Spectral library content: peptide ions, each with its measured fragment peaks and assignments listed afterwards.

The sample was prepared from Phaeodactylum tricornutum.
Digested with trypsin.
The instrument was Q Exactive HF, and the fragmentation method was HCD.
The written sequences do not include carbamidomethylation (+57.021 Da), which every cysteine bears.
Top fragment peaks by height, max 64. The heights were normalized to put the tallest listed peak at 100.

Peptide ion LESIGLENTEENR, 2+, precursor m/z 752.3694
129.501 = 14; 147.113 = 17; 173.129 = 70; 175.119 = 34 (y1); 204.331 = 15
210.472 = 15; 215.139 = 66 (a2); 243.134 = 83 (b2); 276.896 = 16; 289.162 = 16 (y2)
302.188 = 21; 303.514 = 14; 312.155 = 61 (b3-H2O); 330.166 = 32 (b3); 352.198 = 18
369.224 = 56; 497.284 = 22; 586.293 = 16; 626.343 = 18; 658.434 = 15
668.790 = 16; 724.414 = 32; 762.340 = 53 (y6); 871.483 = 20; 891.369 = 61
1000.536 = 35; 1001.556 = 17; 1061.493 = 100 (y9); 1062.483 = 69; 1261.602 = 33 (y11)
Match confidence: 0.99

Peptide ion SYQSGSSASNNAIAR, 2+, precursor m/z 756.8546
101.071 = 42 (Imm-Q); 110.071 = 13; 116.177 = 8; 136.076 = 20 (Imm-Y); 143.680 = 9
167.055 = 14; 175.118 = 38 (y1); 198.086 = 10; 209.900 = 19; 223.108 = 100 (a2)
246.154 = 13 (y2); 299.062 = 55; 302.199 = 16; 312.710 = 9; 359.027 = 20
415.035 = 8; 559.064 = 12; 653.834 = 9; 657.867 = 13; 690.047 = 9
745.398 = 16 (y7); 811.346 = 11; 816.433 = 12 (y8); 903.466 = 16 (y9); 990.503 = 10 (y10)
1047.512 = 42 (y11); 1134.555 = 68 (y12); 1158.557 = 15
Match confidence: 0.99

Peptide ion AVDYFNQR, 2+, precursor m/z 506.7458
110.063 = 3; 110.072 = 17; 112.087 = 6 (Imm-R-NH3); 120.081 = 27 (Imm-F); 124.040 = 9
127.086 = 4; 129.102 = 17; 130.086 = 5; 133.265 = 3; 136.075 = 33 (Imm-Y)
141.102 = 2; 143.118 = 100 (a2); 147.112 = 5; 158.092 = 4 (y1-NH3); 169.096 = 3
171.076 = 3; 171.113 = 30 (b2); 175.119 = 38 (y1); 181.096 = 4; 183.148 = 3
205.064 = 4; 210.130 = 5; 226.154 = 4; 243.110 = 3 (int NQ); 251.103 = 18 (int DY-CO)
261.972 = 3; 269.125 = 3; 272.171 = 17; 279.098 = 6 (int DY); 286.143 = 14 (b3)
302.181 = 3; 303.176 = 5 (y2); 400.197 = 4 (y3-NH3); 416.049 = 3; 417.220 = 15 (y3)
420.990 = 4; 442.693 = 4; 456.292 = 11; 564.291 = 29 (y4); 727.253 = 2
727.352 = 35 (y5); 729.346 = 3; 769.369 = 3; 808.427 = 3; 825.344 = 4 (y6-NH3)
842.378 = 60 (y6); 853.377 = 3
Match confidence: 0.99

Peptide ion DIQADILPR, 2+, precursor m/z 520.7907
101.071 = 16 (Imm-Q); 102.055 = 26; 110.071 = 15; 120.081 = 52; 123.080 = 6
127.087 = 23; 129.066 = 5; 129.102 = 45; 130.087 = 31; 131.081 = 53
136.076 = 38; 141.102 = 12; 143.081 = 7; 143.117 = 13; 145.097 = 6
147.076 = 17; 147.113 = 39; 155.081 = 12; 157.134 = 13; 158.092 = 5 (y1-NH3)
159.077 = 45; 167.055 = 14; 168.056 = 5; 171.113 = 14; 173.092 = 6
173.128 = 13; 175.119 = 40 (y1); 183.113 = 6; 185.092 = 5; 185.128 = 7
185.163 = 5; 187.143 = 14; 197.128 = 5; 201.124 = 100 (a2); 215.140 = 6
226.118 = 6; 229.118 = 15 (b2); 235.108 = 6; 244.130 = 5; 244.167 = 5
255.145 = 19 (y2-NH3); 260.197 = 7; 272.169 = 18 (y2); 274.187 = 6; 284.195 = 14
288.202 = 24; 299.061 = 29; 300.063 = 31; 301.059 = 15; 302.184 = 5
310.175 = 19; 331.198 = 6; 345.976 = 5; 385.254 = 15 (y3); 498.340 = 32 (y4)
559.320 = 5; 593.362 = 5; 594.363 = 16; 613.365 = 7 (y5); 684.399 = 16 (y6)
707.451 = 5; 812.452 = 12 (y7); 816.422 = 11; 913.467 = 18
Match confidence: 0.99